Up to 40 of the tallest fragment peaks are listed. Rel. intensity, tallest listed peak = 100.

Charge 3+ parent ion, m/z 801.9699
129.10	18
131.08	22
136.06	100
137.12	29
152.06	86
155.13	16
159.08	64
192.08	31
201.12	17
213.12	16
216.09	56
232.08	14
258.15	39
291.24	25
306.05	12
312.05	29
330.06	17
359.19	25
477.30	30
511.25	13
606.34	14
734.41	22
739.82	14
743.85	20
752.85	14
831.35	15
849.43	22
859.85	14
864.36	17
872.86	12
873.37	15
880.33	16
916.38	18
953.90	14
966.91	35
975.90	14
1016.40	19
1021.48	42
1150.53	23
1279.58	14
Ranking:
#1 TGVTSTS[Phospho]DS[Phospho]EEEGDDQEGEK[Label:13C(6)15N(2)]K[Label:13C(6)15N(2)] [moderate]
#2 TGVTS[Phospho]TS[Phospho]DSEEEGDDQEGEK[Label:13C(6)15N(2)]K[Label:13C(6)15N(2)] [very low]
#3 TGVTST[Phospho]S[Phospho]DSEEEGDDQEGEK[Label:13C(6)15N(2)]K[Label:13C(6)15N(2)] [very low]
#4 TGVTS[Phospho]TSDS[Phospho]EEEGDDQEGEK[Label:13C(6)15N(2)]K[Label:13C(6)15N(2)] [very low]
The peaks do not settle the modification site.
Protein match: PC4 and SFRS1-interacting protein (PSIP1, O75475); Location: 267-287
Labelled peaks (first sequence): 155.13: y1 +K[Label:13C(6)15N(2)] | 291.24: y2 +K[Label:13C(6)15N(2)] | 477.30: y4 +GE | 606.34: y5 +E | 734.41: y6 +Q | 849.43: y7 +D | 1021.48: y9 +GD | 511.25: y9++ | 1150.53: y10 +E | 1279.58: y11 +E | 159.08: b2 +TG | 258.15: b3 +V | 359.19: b4 +T | 137.12: y1-H2O | 880.33: y15-H3PO4++ | 131.08: a2

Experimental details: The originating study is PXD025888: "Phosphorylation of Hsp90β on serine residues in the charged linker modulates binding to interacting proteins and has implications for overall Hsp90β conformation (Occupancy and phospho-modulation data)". Sample: Homo sapiens. Recorded on Orbitrap Fusion.